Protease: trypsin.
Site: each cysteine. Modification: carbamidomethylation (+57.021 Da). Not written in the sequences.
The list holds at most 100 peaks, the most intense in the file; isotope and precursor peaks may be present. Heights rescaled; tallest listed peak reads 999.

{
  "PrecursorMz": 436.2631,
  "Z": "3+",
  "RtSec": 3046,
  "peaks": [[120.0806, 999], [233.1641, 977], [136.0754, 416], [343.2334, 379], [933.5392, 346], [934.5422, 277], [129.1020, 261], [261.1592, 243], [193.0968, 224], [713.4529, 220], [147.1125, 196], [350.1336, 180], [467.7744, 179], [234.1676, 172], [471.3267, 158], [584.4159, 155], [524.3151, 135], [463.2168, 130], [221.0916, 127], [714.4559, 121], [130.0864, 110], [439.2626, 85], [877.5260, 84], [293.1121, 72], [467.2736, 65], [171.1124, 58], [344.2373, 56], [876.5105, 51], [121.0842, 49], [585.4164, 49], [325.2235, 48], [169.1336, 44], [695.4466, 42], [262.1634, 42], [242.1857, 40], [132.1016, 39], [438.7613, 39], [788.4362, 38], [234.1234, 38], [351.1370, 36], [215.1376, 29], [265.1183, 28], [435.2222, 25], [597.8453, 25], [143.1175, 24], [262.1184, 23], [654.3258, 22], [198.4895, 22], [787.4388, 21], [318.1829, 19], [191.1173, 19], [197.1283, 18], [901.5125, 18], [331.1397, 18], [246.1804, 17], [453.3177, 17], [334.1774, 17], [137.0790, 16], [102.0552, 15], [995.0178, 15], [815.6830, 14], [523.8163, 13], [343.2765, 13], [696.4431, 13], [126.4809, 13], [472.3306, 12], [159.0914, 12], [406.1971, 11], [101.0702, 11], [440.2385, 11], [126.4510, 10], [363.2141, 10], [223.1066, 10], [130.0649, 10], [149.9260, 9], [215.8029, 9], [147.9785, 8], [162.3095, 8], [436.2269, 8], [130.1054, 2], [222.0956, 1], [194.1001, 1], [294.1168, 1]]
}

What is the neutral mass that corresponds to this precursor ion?
The calculation (m/z − 1.00728) × 3 returns 1305.767 Da.

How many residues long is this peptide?
A total of 11 residues.

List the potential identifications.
{"LFLGYEIKPVK": "99%"}

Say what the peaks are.
immonium E (102.06), immonium F (120.08), immonium F 13C (121.08), y1-H2O (129.10), y1-NH3 (130.09), y1-H2O 13C (130.11), immonium Y (136.08), immonium Y 13C (137.08), internal LG-CO (143.12), y1 (147.11), internal PV-CO (169.13), internal LG (171.11), internal GY-CO (193.10), internal GY-CO 13C (194.10), internal PV (197.13), internal GY (221.09), internal GY 13C (222.10), a2 (233.16), a2 13C (234.17), internal IK (242.19), y2 (246.18), b2 (261.16), b2 13C (262.16), internal YE-CO (265.12), internal YE (293.11), internal YE 13C (294.12), internal FLG (318.18), y3-H2O (325.22), internal LGY (334.18), y3 (343.23), y3 13C (344.24), internal GYE (350.13), internal GYE 13C (351.14), internal YEI (406.20), y7²⁺ (438.76), y4-H2O (453.32), internal LGYE (463.22), y8²⁺ (467.27), y4 (471.33), y4 13C (472.33), y9²⁺ (523.82), y5 (584.42), y5 13C (585.42), y6-H2O (695.45), y6 (713.45), y6 13C (714.46), y7 (876.51), y8 (933.54), y8 13C (934.54)

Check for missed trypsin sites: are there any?
No.

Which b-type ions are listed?
b2.